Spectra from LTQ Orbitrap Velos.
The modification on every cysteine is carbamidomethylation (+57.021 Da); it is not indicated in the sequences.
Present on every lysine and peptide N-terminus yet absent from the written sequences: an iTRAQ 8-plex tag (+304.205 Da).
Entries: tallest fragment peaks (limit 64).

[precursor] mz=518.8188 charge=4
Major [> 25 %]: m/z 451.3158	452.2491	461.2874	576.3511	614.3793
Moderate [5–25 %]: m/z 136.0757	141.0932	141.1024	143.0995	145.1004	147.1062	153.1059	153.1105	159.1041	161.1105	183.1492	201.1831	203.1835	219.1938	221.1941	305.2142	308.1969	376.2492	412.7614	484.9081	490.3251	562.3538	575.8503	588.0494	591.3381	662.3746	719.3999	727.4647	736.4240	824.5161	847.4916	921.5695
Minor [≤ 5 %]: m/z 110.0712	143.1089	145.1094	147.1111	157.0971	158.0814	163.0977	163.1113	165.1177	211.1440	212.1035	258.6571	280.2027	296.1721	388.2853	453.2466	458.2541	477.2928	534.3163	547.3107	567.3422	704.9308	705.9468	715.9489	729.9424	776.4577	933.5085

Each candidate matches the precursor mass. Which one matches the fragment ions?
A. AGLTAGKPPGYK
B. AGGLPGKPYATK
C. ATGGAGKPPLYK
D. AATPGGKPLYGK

C (ATGGAGKPPLYK).

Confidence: near certain
Fragment annotation: 136.0757: immonium Y, 183.1492: internal PL-CO, 211.1440: internal PL, 305.2142: intact tag, 308.1969: internal PPL, 376.2492: b1+, 412.7614: y4++, 451.3158: y1+, 461.2874: y5++, 477.2928: b2+, 490.3251: internal GK, 534.3163: b3+, 567.3422: b7-H2O++, 576.3511: b7++, 591.3381: b4+, 614.3793: y2+, 662.3746: b5+, 705.9468: y7++, 719.3999: b6+, 727.4647: y3+, 729.9424: b10++, 824.5161: y4+, 921.5695: y5+